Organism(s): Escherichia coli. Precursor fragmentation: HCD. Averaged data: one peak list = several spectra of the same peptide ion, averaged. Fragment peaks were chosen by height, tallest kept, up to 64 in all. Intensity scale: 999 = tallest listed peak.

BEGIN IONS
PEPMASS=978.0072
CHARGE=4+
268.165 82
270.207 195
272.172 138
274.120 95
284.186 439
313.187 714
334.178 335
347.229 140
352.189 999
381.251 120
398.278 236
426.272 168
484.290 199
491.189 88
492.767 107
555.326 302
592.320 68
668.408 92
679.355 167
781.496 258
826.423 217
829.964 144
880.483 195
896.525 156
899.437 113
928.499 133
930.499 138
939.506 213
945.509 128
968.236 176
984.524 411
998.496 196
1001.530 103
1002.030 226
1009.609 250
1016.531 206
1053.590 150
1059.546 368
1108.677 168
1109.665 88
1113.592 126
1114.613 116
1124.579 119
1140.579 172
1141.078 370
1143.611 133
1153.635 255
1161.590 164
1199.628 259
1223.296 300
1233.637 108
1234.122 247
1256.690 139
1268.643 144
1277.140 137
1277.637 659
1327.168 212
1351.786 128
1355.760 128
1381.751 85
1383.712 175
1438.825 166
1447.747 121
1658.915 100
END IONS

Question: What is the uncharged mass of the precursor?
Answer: From (m/z − 1.00728) × 4 we get 3908.000 Da.

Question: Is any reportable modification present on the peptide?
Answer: Yes; deamidation on N24.

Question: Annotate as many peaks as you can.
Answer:
347.229 → y3
484.290 → y4
555.326 → y5
668.408 → y6
781.496 → y7
896.525 → y8
1009.609 → y9
1108.677 → y10
1351.786 → y12
1438.825 → y13
1658.915 → y15
829.964 → y15 2+
880.483 → y16 2+
1002.030 → y18 2+
1059.546 → y19 2+
1141.078 → y20 2+
1234.122 → y21 2+
1277.637 → y22 2+
1327.168 → y23 2+
1383.712 → y24 2+
1447.747 → y25 2+
1199.628 → y31 3+
1223.296 → y32 3+
313.187 → b4
426.272 → b5
1143.611 → b11
1256.690 → b12
1355.760 → b13
1268.643 → y22-H2O 2+
899.437 → b9-NH3
398.278 → a5
274.120 → internal-SW
491.189 → internal-NDNF
1109.665 → y10 M+1

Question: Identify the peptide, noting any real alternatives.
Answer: AGIALNDNFVKLVSWYDNETGYSN(+0.98)KVLDLIAHISK
How sure: near certain